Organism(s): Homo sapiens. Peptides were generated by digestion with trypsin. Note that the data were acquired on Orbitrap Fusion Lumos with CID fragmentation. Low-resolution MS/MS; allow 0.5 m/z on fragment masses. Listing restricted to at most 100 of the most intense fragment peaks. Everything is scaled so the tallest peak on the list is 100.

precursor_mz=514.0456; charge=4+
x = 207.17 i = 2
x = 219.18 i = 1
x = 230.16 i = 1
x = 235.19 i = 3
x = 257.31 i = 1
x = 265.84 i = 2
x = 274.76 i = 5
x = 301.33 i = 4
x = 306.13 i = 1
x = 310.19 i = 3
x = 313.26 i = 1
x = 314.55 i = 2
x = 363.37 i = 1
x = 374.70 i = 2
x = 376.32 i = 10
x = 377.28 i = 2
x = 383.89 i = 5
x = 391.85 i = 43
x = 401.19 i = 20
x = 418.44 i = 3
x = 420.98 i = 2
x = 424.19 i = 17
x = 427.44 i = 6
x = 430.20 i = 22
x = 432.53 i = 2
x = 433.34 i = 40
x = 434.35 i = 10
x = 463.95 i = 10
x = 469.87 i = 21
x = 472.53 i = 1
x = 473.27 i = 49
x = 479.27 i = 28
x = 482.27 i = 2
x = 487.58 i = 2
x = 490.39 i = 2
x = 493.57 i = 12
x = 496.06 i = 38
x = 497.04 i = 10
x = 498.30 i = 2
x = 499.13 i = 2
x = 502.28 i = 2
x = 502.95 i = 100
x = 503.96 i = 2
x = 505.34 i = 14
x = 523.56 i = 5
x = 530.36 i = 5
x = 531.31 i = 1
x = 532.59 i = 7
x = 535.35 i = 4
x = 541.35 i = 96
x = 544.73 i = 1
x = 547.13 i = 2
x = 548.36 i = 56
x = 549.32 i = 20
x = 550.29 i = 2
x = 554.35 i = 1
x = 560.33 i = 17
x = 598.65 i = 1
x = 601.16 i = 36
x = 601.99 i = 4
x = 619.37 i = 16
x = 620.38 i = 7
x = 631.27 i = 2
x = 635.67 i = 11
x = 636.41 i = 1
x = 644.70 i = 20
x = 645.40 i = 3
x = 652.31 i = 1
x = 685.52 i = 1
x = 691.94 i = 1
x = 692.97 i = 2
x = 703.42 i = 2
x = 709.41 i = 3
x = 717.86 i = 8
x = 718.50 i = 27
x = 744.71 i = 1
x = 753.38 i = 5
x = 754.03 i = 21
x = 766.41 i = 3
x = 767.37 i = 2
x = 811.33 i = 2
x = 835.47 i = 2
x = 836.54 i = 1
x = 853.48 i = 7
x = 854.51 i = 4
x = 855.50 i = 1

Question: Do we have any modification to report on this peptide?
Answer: Yes, the peptide bears a TMT 6/10/11-plex tag on the N-terminus and a TMT 6/10/11-plex tag on K15.

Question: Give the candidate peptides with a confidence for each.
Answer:
1. (tmt)-IERPGAHPLSFADGK(tmt): almost certain

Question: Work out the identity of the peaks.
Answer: y1 = 376.32, y2 = 433.34, y3 = 548.36, y3++ = 274.76, y4 = 619.37, y5 = 766.41, y8++ = 532.59, b5++ = 391.85, b7++ = 496.06, b10++ = 644.70, b10+++ = 430.20, b11++ = 717.86, b11+++ = 479.27, b12++ = 753.38, b12+++ = 502.95, b13+++ = 541.35, b14+++ = 560.33, y3-H2O = 530.36, y9+++ or b9+++ = 401.19, y9++ or b9++ = 601.16, y1 isotope = 377.28, y2 isotope = 434.35, y3-H2O isotope = 531.31, y3 isotope = 549.32, y4 isotope = 620.38, y5 isotope = 767.37

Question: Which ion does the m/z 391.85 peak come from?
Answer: m/z 391.85, ion b5++, the first 5 residues (IERPG), charge 2+.

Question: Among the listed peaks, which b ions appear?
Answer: b5, b7, b10, b11, b12, b13 and b14.